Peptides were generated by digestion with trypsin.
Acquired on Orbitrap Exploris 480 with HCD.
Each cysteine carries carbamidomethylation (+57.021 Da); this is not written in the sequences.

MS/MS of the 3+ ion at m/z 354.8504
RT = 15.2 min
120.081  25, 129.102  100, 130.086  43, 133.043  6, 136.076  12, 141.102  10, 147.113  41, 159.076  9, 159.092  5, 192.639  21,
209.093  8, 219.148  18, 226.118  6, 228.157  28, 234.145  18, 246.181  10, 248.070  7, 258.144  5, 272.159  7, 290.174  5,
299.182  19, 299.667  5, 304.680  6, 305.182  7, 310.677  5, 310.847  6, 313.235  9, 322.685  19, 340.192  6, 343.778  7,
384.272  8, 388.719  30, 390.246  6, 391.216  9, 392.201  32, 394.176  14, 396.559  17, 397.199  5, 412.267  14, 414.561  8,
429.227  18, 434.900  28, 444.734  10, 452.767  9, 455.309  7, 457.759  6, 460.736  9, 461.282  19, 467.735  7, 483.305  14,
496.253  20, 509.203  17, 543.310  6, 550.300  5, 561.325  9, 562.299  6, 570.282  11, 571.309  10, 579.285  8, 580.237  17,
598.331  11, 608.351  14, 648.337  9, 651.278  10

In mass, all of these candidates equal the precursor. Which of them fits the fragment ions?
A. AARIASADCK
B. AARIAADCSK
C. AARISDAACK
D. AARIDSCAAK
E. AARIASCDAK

Chosen: B (AARIAADCSK). The b and y ions that match come to 8 for A, 11 for B, 6 for C, 6 for D and 8 for E.

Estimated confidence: 0.99
Assignments:
y1-H2O	129.10
y1-NH3	130.09
imm(C(cam))	133.04
y1	147.11
y2	234.15
b3	299.18
a4	384.27
y3	394.18
b4	412.27
a5	455.31
y8(2+)	460.74
b5	483.31
y9(2+)	496.25
y4	509.20
y5	580.24
y6	651.28